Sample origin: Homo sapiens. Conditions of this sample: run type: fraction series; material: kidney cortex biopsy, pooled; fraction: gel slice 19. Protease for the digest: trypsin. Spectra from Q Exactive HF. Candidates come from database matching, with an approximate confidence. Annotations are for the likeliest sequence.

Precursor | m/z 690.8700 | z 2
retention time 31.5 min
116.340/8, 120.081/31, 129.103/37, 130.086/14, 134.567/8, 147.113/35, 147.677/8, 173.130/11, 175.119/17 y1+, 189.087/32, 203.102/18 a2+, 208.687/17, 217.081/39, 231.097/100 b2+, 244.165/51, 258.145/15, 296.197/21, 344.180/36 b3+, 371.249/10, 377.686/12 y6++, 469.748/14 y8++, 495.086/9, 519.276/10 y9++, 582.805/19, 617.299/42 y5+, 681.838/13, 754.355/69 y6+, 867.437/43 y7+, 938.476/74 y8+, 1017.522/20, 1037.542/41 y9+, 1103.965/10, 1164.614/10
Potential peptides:
* TEIVALHAQQDR	highly likely, 90%
Modifications: none | Molecular formula: C58H97N19O20 | Monoisotopic mass: 1379.7157 Da | Precursor error: +7.0 ppm | Bond coverage: 7 of 11 | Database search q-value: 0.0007 | Protein: Mitochondrial calcium uniporter regulator 1 (MCUR1, Q96AQ8) | Protein's organism: Homo sapiens | Observed mass: 1379.725 Da | Order taken from the database: T1-E2, A8-D11